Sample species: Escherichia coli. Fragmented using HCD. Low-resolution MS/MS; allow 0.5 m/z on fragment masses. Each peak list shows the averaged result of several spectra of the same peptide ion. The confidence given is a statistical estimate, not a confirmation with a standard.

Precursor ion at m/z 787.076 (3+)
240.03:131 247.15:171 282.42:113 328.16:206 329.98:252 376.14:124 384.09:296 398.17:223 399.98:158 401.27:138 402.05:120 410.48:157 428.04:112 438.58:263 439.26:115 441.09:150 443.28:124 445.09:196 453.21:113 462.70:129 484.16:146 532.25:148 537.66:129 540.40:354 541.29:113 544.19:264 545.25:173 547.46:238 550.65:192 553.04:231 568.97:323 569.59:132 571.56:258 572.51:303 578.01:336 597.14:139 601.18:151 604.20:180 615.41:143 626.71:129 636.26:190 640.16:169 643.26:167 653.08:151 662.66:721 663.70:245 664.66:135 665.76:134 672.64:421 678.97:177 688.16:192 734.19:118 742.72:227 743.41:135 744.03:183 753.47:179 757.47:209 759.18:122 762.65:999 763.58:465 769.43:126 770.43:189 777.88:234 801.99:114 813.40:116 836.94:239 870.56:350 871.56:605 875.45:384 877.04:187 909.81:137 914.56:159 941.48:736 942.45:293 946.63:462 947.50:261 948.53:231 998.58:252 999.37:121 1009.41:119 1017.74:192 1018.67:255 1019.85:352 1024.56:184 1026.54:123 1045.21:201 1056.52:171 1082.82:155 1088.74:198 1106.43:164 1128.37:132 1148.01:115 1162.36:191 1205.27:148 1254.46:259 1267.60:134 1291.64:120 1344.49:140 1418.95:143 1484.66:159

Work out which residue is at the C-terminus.
Lysine, written K.

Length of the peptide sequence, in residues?
The peptide has 26 residues.

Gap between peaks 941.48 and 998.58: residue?
The residue mass of glycine (G) is 57.02, which matches the gap of 57.10.

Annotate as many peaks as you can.
ion	m/z
y9+	875.45
y9++	438.58
y10+	946.63
y11+	1017.74
y12+	1088.74
y14++	653.08
y16+	1418.95
b4+	328.16
b6+	540.40
b9+	870.56
b10+	941.48
b11+	998.58
b14++	636.26
b17+	1484.66
b6+ 13C	541.29
b10+ 13C	942.45
y10+ 13C	947.50

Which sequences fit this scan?
GGGRPDMAQAGGTDAAAL(+6)PAALASVK
Estimated confidence: 0.99

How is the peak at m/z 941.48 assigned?
The signal at m/z 941.48 corresponds to b10+, namely the first 10 residues (GGGRPDMAQA), charge 1+.

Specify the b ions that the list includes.
b4, b6, b9, b10, b11, b14 and b17.

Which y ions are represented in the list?
y9, y10, y11, y12, y14 and y16.